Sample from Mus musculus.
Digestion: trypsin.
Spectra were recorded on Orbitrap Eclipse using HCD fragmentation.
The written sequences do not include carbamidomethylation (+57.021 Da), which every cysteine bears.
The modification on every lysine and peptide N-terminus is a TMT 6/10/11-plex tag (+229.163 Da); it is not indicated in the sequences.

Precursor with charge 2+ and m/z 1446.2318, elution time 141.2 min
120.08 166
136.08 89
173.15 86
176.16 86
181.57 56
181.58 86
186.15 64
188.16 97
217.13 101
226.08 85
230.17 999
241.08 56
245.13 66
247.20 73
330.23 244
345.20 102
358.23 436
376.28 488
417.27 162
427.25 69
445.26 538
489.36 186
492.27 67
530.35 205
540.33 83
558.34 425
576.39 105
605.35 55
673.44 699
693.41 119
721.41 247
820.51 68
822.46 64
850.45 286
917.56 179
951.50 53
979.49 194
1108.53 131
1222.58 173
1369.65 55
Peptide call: QSLYEEENFFSENQPFPSLK, probability 0.99
Elemental formula: C127[13C]8H197N27[15N]2O41
Calculated mass: 2890.4431 Da
Share of listed intensity explained: 88%
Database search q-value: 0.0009
Species: Mus musculus
Fragment annotation: 120.08 immonium F | 136.08 immonium Y | 217.13 int PF-CO | 230.17 whole tag | 245.13 int PF | 330.23 a1 | 358.23 b1 | 376.28 y1 | 417.27 a2 | 427.25 b2-H2O | 445.26 b2 | 489.36 y2 | 530.35 a3 | 540.33 b3-H2O | 558.34 b3 | 576.39 y3 | 673.44 y4 | 693.41 a4 | 721.41 b4 | 820.51 y5 | 822.46 a5 | 850.45 b5 | 917.56 y6 | 951.50 a6 | 979.49 b6 | 1108.53 b7 | 1222.58 b8 | 1369.65 b9